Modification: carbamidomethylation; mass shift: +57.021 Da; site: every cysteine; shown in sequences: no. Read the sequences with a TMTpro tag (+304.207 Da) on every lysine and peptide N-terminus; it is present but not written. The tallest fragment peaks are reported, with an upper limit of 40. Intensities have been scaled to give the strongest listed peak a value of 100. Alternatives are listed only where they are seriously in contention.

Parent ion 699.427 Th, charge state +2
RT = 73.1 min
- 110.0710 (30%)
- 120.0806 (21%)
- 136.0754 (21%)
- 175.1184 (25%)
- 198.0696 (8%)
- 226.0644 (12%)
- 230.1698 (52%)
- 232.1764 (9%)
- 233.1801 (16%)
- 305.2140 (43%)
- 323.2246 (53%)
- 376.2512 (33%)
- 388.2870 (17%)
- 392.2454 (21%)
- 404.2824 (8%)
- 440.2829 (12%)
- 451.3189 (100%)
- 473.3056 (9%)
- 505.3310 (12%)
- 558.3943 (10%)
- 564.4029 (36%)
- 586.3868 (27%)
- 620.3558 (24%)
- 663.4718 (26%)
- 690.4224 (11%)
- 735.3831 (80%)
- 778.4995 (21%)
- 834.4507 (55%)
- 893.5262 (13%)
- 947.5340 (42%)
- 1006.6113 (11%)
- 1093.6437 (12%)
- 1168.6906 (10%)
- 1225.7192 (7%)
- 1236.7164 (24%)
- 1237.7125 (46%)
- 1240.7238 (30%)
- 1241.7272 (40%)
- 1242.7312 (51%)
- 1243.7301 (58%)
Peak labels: 305.21: whole tag; 392.25: b1+; 451.32: y1+; 505.33: b2+; 564.40: y2+; 620.36: b3+; 663.47: y3+; 690.42: parent-H2O++; 735.38: b4+; 778.50: y4+; 834.45: b5+; 893.53: y5+; 947.53: b6+; 1006.61: y6+
Assignment: SLDDVIK
Confidence: firm
Modifications: only the fixed ones
Molecular formula: C50[13C]14H110N10[15N]4O19
Calculated mass: 1396.8423 Da
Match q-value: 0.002
Protein match: Aldehyde dehydrogenase 1A1 (ALDH1A1, P00352)
Residues: 413-419
Order not shown by the fragments: none

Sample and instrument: The sample derives from Homo sapiens. The peptides result from digestion with trypsin. Fragmentation: HCD; instrument: Orbitrap Exploris 480.